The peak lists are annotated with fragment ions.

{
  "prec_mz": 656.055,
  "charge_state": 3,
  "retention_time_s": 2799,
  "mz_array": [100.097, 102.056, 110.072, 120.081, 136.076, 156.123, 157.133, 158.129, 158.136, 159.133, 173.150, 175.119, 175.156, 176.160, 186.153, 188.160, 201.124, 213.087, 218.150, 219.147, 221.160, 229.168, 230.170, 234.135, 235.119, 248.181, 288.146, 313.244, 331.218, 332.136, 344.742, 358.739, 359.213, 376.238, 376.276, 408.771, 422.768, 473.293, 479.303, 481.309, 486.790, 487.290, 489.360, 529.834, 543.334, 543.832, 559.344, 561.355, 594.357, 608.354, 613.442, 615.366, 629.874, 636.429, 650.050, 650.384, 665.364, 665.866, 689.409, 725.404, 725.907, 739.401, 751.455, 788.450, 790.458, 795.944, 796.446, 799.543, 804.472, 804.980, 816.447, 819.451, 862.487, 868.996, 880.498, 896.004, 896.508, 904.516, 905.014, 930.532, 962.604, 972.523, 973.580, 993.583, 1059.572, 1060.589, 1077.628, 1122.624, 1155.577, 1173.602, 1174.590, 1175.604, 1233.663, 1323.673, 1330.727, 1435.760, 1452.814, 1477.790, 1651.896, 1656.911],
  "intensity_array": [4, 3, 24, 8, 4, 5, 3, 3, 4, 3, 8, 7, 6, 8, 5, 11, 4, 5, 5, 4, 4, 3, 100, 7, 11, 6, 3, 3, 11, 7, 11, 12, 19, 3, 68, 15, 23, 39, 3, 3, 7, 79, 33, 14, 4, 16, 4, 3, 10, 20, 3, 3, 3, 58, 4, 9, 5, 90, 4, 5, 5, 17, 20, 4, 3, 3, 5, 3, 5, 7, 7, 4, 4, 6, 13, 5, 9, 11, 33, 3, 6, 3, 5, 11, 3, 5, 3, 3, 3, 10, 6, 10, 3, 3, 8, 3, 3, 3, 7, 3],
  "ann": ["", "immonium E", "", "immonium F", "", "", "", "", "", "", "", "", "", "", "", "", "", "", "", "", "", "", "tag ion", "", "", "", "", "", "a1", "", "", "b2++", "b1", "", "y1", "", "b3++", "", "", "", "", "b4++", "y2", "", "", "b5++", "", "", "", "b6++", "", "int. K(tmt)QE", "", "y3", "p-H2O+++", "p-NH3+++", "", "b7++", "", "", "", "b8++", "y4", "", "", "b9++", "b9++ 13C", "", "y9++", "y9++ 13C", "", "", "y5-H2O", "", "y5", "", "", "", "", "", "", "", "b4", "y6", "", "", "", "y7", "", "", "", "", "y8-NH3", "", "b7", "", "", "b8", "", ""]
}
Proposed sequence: (tmt)-EK(tmt)QELEDFLK(tmt)
Match confidence: 99%
Molecular formula: C81[13C]12H151N16[15N]3O26
Theoretical neutral mass: 1965.1391 Da
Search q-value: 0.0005
Measured neutral mass: 1965.143 Da
Order not shown by the fragments: none

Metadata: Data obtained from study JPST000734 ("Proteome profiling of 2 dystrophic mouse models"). The sample was obtained from Mus musculus. Conditions of this sample: strain: C57BL/6 background; material: tibialis anterior muscle; health: mixed: healthy and Duchenne muscular dystrophy models; multiplexed genotypes: wild type, mdx, mdx52 (3 mice each); fraction: IEF fraction 45. Peptides were generated by digestion with trypsin. MS instrument: Q Exactive | fragmentation: HCD.